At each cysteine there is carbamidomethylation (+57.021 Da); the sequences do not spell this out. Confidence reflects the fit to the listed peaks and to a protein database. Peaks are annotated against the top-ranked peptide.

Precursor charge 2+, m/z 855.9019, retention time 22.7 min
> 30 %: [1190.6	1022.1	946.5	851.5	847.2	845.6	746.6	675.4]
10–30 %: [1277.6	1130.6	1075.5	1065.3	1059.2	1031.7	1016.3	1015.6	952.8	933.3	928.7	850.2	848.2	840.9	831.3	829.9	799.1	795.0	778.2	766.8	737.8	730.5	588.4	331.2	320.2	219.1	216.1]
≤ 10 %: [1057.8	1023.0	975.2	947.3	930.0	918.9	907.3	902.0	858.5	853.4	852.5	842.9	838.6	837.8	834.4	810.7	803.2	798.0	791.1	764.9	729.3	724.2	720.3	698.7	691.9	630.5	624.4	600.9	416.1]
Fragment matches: 331.2 [y(3)]; 588.4 [y(6)]; 675.4 [y(7)]; 746.6 [y(8)]; 845.6 [y(9)]; 946.5 [y(10)]; 1075.5 [y(11)]; 1190.6 [y(12)]; 1277.6 [y(13)]; 219.1 [b(2)]; 320.2 [b(3)]; 729.3 [y(8)-NH3]; 630.5 [y(13)-H2O²⁺]; 416.1 [b(4)-H2O]; 847.2 [precursor-H2O²⁺]; 947.3 [y(10) iso1]
Candidate: SMTNSDETVASGSLGVR [confident]
Modified residues: none | Calculated mass: 1709.7890 Da | Mass error: +0.1 ppm | Bond coverage: 11 of 16 | Source protein: Uncharacterized protein R144.12 (R144.12, Q629J5) | Species: Caenorhabditis elegans | Neutral mass: 1709.789 Da | Order not shown by the fragments: S1-M2, G12-L14, G15-R17

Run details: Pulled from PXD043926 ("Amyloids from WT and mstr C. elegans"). Species of origin: Caenorhabditis elegans. Sample details: strain: N2; genotype: wild type; material: whole worms; time: young adult; extract: amyloid enrichment (water-recovered, NaCl-precipitated insoluble fraction). Digestion of the proteins employed trypsin. How were the spectra acquired? On Orbitrap Fusion Lumos, using HCD. Fragment m/z values are accurate only to about 0.5.